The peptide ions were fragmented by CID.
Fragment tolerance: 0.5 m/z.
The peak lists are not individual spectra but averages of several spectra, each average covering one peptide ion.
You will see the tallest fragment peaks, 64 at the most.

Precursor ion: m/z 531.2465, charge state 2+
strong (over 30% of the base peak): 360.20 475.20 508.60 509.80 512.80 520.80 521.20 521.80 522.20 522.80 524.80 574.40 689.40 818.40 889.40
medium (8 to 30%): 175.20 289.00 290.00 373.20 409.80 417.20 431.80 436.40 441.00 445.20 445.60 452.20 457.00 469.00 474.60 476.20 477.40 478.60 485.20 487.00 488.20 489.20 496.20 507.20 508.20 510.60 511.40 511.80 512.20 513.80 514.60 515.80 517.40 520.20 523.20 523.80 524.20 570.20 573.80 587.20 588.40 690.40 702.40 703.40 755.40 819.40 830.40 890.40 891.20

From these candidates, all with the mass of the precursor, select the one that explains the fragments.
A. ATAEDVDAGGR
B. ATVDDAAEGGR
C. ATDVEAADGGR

A = ATAEDVDAGGR. b and y ions matched in the spectrum: 16 for A, 7 for B and 9 for C.

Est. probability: 99%
Labelled peaks:
| m/z | ion |
|---|---|
| 522.20 | precursor-H2O++ |
| 475.20 | y5 |
| 689.40 | y7 |
| 889.40 | y9 |
| 574.40 | y6 |
| 360.20 | y4 |
| 818.40 | y8 |
| 587.20 | b6 |
| 289.00 | y3 |
| 690.40 | y7 M+1 |
| 890.40 | y9 M+1 |
| 445.20 | y9++ |
| 175.20 | y1 |
| 819.40 | y8 M+1 |
| 702.40 | b7 |
| 476.20 | y5 M+1 |
| 373.20 | b4 |
| 755.40 | b8-H2O |
| 830.40 | b9 |
| 409.80 | y8++ |